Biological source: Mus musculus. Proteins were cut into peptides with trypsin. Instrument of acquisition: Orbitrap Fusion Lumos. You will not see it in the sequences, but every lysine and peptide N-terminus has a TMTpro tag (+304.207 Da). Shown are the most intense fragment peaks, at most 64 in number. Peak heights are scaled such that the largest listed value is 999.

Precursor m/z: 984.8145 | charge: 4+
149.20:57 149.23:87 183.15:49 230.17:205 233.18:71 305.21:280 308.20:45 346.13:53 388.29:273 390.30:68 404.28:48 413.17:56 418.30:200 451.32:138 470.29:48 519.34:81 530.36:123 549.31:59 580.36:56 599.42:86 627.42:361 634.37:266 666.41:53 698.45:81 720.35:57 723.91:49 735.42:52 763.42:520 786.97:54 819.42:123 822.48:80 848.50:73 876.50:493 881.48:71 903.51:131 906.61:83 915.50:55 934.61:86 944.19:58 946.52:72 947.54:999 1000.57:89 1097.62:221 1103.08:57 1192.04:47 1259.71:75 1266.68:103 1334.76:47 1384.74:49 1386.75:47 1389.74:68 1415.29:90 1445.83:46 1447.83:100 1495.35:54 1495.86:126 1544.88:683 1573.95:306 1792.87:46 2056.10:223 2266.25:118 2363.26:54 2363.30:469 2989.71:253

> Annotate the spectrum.
tag ion 305.21, internal-PPL 308.20, a1 390.30, internal-PEGE 413.17, b1 418.30, y1 451.32, b2 519.34, internal-PK 530.36, y7^2+ 549.31, y2 580.36, internal-PPK 627.42, b3 634.37, internal-APPK 698.45, a4 735.42, b4 763.42, y12^2+ 822.48, a5 848.50, b5 876.50, y5 903.51, internal-PPKPPL 934.61, b6 947.54, y6 1000.57, y7 1097.62, y10 1447.83, y22^2+ 1495.35, y22^2+ isotope 1495.86, y11 1544.88, b9 1573.95, y16 2056.10, y18 2266.25, y19 2363.30, y22 2989.71

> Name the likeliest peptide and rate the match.
LTDELAPPKPPLPEGEVPPPRPPPPEEK
Certainty: confident

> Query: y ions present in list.
y1, y2, y5, y6, y7, y10, y11, y12, y16, y18, y19 and y22.

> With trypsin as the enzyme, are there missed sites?
No missed sites.